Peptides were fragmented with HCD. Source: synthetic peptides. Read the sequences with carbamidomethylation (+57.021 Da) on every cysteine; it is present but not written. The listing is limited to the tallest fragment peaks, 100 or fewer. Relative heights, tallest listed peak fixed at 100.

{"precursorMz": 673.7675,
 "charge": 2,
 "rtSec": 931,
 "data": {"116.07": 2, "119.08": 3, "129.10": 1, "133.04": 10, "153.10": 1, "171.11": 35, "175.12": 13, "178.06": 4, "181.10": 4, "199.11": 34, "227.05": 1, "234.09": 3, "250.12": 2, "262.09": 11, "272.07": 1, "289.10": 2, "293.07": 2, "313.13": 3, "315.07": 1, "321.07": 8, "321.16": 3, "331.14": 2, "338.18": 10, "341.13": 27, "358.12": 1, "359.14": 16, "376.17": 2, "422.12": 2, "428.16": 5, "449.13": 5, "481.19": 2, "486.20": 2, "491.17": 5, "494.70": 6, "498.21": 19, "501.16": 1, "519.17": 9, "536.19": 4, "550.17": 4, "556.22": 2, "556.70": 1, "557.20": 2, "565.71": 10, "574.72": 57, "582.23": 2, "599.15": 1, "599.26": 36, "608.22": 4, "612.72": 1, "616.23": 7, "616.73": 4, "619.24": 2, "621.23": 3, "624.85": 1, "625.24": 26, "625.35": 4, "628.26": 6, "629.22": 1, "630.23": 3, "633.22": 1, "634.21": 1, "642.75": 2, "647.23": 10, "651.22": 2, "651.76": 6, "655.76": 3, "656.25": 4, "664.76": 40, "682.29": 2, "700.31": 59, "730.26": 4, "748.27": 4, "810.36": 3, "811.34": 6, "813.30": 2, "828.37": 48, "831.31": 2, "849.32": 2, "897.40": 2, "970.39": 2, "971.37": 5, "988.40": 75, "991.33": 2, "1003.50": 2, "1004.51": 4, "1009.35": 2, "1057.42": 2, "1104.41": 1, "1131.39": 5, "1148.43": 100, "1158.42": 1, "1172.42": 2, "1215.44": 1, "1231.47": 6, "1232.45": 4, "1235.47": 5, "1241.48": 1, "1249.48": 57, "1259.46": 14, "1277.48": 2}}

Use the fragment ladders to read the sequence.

The neutral mass calculated from the precursor m/z 673.7675 and charge 2+ is 1345.520 Da.

Take water plus a proton (19.018) as the start and read the y series from the C-terminus:
y1 175.12: +156.10 = R
y2 338.18: +163.06 = Y
y3 498.21: +160.03 = C(+57.02)
y4 599.26: +101.05 = T
y5 700.31: +101.05 = T
y6 828.37: +128.06 = Q
y7 988.40: +160.03 = C(+57.02)
y8 1148.43: +160.03 = C(+57.02)
y9 1249.48: +101.05 = T
The whole peptide (MH+) lies 97.05 above the last y ion, matching P

b series, reading in from the N-terminus, initial value a proton (1.007):
b2 199.11: +198.10 = possibly P + T
b3 359.14: +160.03 = C(+57.02)
b4 519.17: +160.03 = C(+57.02)
b5 647.23: +128.06 = Q
b6 748.27: +101.04 = T
b7 849.32: +101.05 = T
b8 1009.35: +160.03 = C(+57.02)
b9 1172.42: +163.07 = Y
From the last b ion up to MH+ less water: 156.10 = R

Answer: the peptide is PTCCQTTCYR, with calculated mass 1345.521 Da.

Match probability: 99%
Fragment assignments:
m/z 1148.43: y(8)+
m/z 988.40: y(7)+
m/z 700.31: y(5)+
m/z 1249.48: y(9)+
m/z 574.72: y(8)++
m/z 828.37: y(6)+
m/z 664.76: precursor-H2O++
m/z 599.26: y(4)+
m/z 171.11: a(2)+
m/z 199.11: b(2)+
m/z 341.13: b(3)-H2O+
m/z 625.24: y(9)++
m/z 498.21: y(3)+
m/z 359.14: b(3)+
m/z 175.12: y(1)+
m/z 262.09: internal-TC
m/z 338.18: y(2)+
m/z 647.23: b(5)+
m/z 565.71: y(8)-H2O++
m/z 133.04: Imm-C(cam)
m/z 519.17: b(4)+
m/z 321.07: internal-CC
m/z 616.23: y(9)-H2O++
m/z 811.34: y(6)-NH3+
m/z 1231.47: y(9)-H2O+
m/z 494.70: y(7)++
m/z 971.37: y(7)-NH3+
m/z 449.13: internal-CCQ
m/z 1131.39: y(8)-NH3+
m/z 491.17: a(4)+
m/z 181.10: b(2)-H2O+
m/z 748.27: b(6)+
m/z 616.73: y(9)-NH3++
m/z 730.26: b(6)-H2O+
m/z 1232.45: y(9)-NH3+
m/z 550.17: internal-TCCQ
m/z 810.36: y(6)-H2O+
m/z 234.09: internal-TC-CO
m/z 321.16: y(2)-NH3+
m/z 289.10: internal-CQ
m/z 331.14: a(3)+
m/z 849.32: b(7)+
m/z 481.19: y(3)-NH3+
m/z 831.31: b(7)-H2O+
m/z 1172.42: b(9)+
m/z 970.39: y(7)-H2O+
m/z 1009.35: b(8)+
m/z 991.33: b(8)-H2O+
m/z 682.29: y(5)-H2O+
m/z 422.12: internal-TCC
m/z 293.07: internal-CC-CO
m/z 582.23: y(4)-NH3+
m/z 501.16: b(4)-H2O+
m/z 629.22: b(5)-H2O+